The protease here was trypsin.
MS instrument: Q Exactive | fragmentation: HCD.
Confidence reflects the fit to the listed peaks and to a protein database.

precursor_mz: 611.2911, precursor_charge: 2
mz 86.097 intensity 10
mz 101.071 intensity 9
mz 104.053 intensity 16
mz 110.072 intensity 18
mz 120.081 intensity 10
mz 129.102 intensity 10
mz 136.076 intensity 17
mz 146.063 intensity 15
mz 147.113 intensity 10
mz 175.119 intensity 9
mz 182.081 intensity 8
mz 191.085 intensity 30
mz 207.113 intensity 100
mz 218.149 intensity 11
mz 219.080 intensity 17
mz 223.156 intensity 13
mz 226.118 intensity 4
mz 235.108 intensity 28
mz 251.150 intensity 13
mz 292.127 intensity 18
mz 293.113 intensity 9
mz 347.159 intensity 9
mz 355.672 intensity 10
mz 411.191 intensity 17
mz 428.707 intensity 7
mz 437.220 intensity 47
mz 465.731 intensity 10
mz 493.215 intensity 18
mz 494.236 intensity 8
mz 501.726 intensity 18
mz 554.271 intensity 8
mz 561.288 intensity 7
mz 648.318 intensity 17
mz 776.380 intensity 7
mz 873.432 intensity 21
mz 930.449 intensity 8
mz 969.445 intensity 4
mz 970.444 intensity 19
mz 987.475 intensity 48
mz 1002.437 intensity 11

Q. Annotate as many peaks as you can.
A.
  101.071 Imm-Q
  120.081 Imm-F
  129.102 y1-H2O
  147.113 y1
  207.113 a2
  218.149 y2
  226.118 internal PQ
  235.108 b2
  292.127 b3
  428.707 y8-NH3++
  437.220 y8++
  465.731 y9++
  494.236 y10++
  561.288 y5
  648.318 y6
  776.380 y7
  873.432 y8
  930.449 y9
  970.444 y10-NH3
  987.475 y10

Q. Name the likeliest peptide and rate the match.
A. SFGGPQSDEVAK - secure, 99%